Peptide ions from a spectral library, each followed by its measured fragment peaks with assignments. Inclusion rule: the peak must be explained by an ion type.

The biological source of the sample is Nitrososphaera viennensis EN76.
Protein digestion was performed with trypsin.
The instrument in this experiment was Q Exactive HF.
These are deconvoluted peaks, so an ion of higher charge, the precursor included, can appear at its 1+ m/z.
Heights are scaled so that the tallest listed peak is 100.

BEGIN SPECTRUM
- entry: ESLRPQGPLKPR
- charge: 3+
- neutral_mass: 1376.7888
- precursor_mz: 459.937
M/Z INTENSITY annotation
102.0553 49 a1
112.0871 25 immonium R-NH3
175.1190 63 y1
217.0821 15 b2
272.1717 47 y2
305.7049 27 y5 2+
334.2154 17 y6 2+
400.2666 36 y3
416.9216 13 y11 3+
446.7716 14 y8 2+
468.2563 59 b4-H2O
513.3513 48 y4
610.4023 21 y5
667.4233 26 y6
750.3875 43 b7-H2O
1048.6346 34 y9
1161.7203 69 y10
1248.7552 100 y11
END SPECTRUM
Match probability: 99%

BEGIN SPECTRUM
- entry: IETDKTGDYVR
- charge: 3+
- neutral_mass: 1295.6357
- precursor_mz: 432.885
M/Z INTENSITY annotation
102.0553 8 immonium E
136.0758 9 immonium Y
158.0928 6 y1-NH3
175.1192 30 y1
215.1394 45 a2
243.1343 18 b2
274.1871 7 y2
410.7202 6 y7-H2O 2+
411.2119 5 y7-NH3 2+
437.2512 31 y3
446.2237 8 internal TDKT
552.2783 8 y4
609.2993 62 y5
692.3347 12 y6-H2O
710.3472 100 y6
838.4415 48 y7
953.4676 28 y8
1036.5089 15 y9-H2O
1054.5175 38 y9
1165.5483 56 y10-H2O
1183.5586 37 y10
END SPECTRUM
Match probability: 99%

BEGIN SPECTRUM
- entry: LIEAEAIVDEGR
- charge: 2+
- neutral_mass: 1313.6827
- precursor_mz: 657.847
M/Z INTENSITY annotation
102.0553 5 immonium E
173.0918 5 internal EA-CO
175.1184 12 y1
183.0761 6 internal EA-H2O
185.1283 4 internal AI
199.1803 98 a2
201.0869 6 internal EA
215.1386 6 internal IE-CO
227.1749 46 b2
232.1402 12 y2
243.1335 7 internal IE
272.1233 6 internal AEA
312.1180 4 internal EAE-H2O
314.1704 10 internal IEA
330.1281 6 internal EAE
356.2165 16 b3
361.1816 31 y3
385.2077 4 internal AEAI
427.2534 4 b4
476.2084 16 y4
575.2772 38 y5
627.3334 4 b6
649.3365 4 parent-NH3 2+
688.3606 33 y6
759.3972 50 y7
870.4275 3 y8-H2O
888.4386 33 y8
959.4771 49 y9
1070.5059 16 y10-H2O
1088.5199 100 y10
1314.6779 20 parent
END SPECTRUM
Match probability: 99%

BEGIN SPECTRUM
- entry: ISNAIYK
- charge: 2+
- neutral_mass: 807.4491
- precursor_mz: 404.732
M/Z INTENSITY annotation
84.0812 6 immonium K-NH3
86.0969 100 immonium L/I
87.0557 2 immonium N
129.1023 9 y1-H2O
130.0864 3 y1-NH3
136.0755 3 immonium Y
147.1127 6 y1
173.1285 9 a2
186.0874 2 internal NA
201.1233 5 b2
202.0822 3 internal SN
273.1192 14 internal SNA
292.1654 2 y2-H2O
299.1711 5 internal NAI
310.1759 17 y2
358.2075 2 a4
386.2028 7 b4
423.2598 4 y3
494.2971 3 y4
608.3397 7 y5
677.3632 1 y6-H2O
678.3505 1 y6-NH3
695.3717 30 y6
END SPECTRUM
Match probability: 99%

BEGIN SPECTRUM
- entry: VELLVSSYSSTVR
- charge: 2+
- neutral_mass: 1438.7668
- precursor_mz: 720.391
M/Z INTENSITY annotation
136.0757 3 immonium Y
175.1192 6 y1
185.1647 3 internal LV-CO
187.1079 2 internal VS
199.1804 7 internal LL-CO
201.1230 14 a2
213.1596 3 internal LV
215.1393 2 internal EL-CO
227.1749 11 internal LL
229.1181 55 b2
243.1336 4 internal EL
324.1907 1 b3-H2O
326.2434 4 internal LLV
342.2019 51 b3
356.2174 6 internal ELL
375.2343 1 y3
413.2752 2 internal LLVS
427.2909 6 a4
445.2376 1 y4-NH3
455.2856 14 b4
462.2665 3 y4
526.3580 1 a5
549.2972 7 y5
554.3552 1 b5
712.3600 12 y6
799.3942 20 y7
868.4125 4 y8-H2O
886.4252 100 y8
967.4820 2 y9-H2O
968.4697 1 y9-NH3
985.4935 68 y9
1098.5764 22 y10
1211.6633 17 y11
END SPECTRUM
Match probability: 99%

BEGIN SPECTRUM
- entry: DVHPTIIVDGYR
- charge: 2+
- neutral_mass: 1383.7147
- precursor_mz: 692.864
M/Z INTENSITY annotation
110.0717 46 immonium H
136.0758 4 immonium Y
175.1189 8 y1
187.1077 3 a2
235.1190 10 internal HP
237.1348 6 internal VH
294.1812 2 internal PTI-H2O
312.1924 3 internal PTI
334.1510 17 b3-H2O
352.1612 39 b3
395.2043 27 y3
510.2303 2 y4
517.2881 4 y9 2+
684.3544 4 parent-NH3 2+
722.3780 5 y6
835.4622 4 y7
936.5126 9 y8
1015.5521 3 y9-H2O
1033.5681 100 y9
1152.6191 14 y10-H2O
1170.6243 9 y10
END SPECTRUM
Match probability: 99%